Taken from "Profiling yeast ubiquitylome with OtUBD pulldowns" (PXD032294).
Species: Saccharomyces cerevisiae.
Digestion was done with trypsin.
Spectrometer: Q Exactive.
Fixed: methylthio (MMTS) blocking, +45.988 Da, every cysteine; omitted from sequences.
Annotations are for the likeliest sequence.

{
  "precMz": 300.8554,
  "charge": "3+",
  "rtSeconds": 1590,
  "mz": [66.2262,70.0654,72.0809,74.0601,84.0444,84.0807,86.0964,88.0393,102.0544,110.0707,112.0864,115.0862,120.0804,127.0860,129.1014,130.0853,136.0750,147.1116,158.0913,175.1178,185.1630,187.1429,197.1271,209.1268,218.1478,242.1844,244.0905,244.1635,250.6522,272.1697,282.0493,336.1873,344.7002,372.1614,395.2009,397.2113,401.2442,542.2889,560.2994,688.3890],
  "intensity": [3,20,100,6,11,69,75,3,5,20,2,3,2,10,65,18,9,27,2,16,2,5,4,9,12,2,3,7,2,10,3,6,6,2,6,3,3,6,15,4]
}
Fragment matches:
* 147.1116 = y1+
* 74.0601 = y1++
* 218.1478 = y2+
* 560.2994 = y5+
* 688.3890 = y6+
* 344.7002 = y6++
* 401.2442 = y7++
* 129.1014 = y1-H2O+
* 130.0853 = y1-NH3+
* 542.2889 = y5-H2O+
* 336.1873 = y6-NH3++
* 185.1630 = a2+
* 242.1844 = int. LK
* 244.0905 = int. EN
* 72.0809 = immonium V
* 84.0444 = immonium E-H2O
* 84.0807 = immonium K-NH3
* 86.0964 = immonium L/I
* 102.0544 = immonium E
Peptide: VLKENVAK
Reliability: 99%
Modified residues: none
Molecular formula: C40H73N11O12
Monoisotopic mass: 899.5440 Da
Cleavages seen: 5 of 7
Protein match: Large ribosomal subunit protein bL12m (MNP1, P53163)
Precursor neutral mass: 899.544 Da
Stretches of unproven order: E4-V6